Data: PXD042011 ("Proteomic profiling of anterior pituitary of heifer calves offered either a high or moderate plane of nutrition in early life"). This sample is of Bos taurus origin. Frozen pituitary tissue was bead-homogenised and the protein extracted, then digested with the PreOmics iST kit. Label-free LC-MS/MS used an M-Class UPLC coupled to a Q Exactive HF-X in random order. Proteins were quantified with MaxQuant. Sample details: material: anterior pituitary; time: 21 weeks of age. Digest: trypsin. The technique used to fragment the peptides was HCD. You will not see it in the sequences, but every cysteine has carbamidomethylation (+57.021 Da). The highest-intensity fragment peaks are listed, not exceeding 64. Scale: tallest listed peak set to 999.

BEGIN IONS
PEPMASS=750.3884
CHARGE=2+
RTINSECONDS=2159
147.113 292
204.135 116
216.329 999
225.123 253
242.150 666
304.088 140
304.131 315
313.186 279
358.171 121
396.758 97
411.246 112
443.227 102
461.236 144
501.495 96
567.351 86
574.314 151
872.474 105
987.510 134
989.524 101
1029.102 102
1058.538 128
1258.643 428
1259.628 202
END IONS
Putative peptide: LQAEADGLQIQEGK, near certain
Mods: none; Formula: C63H106N18O24; Intensity explained: 54%; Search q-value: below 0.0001; Protein's organism: Bos taurus; Order taken from the database: L1-Q2, G7-Q9, Q11-E12
Ions assigned:
- y1, 147.113
- y2, 204.135
- b2-NH3, 225.123
- b2, 242.150
- b3, 313.186
- y4-H2O, 443.227
- y4, 461.236
- y5, 574.314
- y8, 872.474
- y9, 987.510
- y10, 1058.538
- y12, 1258.643